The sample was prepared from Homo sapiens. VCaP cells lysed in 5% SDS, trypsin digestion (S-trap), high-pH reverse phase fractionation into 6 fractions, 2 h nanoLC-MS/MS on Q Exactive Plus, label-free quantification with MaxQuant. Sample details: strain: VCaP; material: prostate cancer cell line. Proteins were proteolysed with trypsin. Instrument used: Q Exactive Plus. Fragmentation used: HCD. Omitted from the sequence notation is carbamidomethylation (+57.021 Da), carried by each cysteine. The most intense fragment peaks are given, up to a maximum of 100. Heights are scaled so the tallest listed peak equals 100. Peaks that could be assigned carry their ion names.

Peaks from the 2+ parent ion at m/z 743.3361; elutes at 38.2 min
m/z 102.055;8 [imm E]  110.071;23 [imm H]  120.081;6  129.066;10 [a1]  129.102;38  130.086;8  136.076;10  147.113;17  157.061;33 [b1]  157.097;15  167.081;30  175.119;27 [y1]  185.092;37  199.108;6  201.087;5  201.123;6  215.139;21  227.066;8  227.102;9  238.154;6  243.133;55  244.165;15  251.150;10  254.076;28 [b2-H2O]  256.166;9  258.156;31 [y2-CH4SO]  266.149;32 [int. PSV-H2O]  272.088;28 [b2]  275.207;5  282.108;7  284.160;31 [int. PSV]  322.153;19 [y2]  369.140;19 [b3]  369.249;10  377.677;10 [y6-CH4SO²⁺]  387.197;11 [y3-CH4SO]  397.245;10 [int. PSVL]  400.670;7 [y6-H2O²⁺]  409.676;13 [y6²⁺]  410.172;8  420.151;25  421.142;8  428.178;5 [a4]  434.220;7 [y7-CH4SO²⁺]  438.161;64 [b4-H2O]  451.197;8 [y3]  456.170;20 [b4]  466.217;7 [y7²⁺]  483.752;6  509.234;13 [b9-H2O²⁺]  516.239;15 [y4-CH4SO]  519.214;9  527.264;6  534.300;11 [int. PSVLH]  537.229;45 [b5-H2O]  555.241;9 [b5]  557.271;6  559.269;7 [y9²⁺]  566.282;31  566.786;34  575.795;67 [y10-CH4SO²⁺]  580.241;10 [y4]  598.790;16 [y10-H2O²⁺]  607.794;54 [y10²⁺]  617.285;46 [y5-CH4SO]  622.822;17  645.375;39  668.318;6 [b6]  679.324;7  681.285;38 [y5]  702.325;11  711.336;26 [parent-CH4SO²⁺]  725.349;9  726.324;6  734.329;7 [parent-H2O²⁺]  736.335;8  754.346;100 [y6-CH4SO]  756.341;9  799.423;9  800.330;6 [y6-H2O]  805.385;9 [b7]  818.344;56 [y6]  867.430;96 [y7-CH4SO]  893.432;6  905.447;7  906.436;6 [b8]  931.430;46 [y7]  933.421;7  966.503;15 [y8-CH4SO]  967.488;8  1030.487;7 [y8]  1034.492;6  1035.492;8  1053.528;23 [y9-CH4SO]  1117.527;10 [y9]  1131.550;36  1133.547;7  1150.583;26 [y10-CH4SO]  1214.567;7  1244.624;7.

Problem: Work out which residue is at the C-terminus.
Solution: R = arginine.

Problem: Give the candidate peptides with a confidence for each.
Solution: (fo)-QDPSVLHTEEM(ox)R, probability 90%

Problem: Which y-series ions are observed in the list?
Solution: y1, y2, y3, y4, y5, y6, y7, y8, y9 and y10.

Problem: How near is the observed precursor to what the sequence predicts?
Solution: Theory gives m/z 743.3356; the error is then +0.7 ppm.

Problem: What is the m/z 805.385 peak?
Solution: m/z 805.385 is assigned as b7, that is, the first 7 residues (QDPSVLH), charge 1+.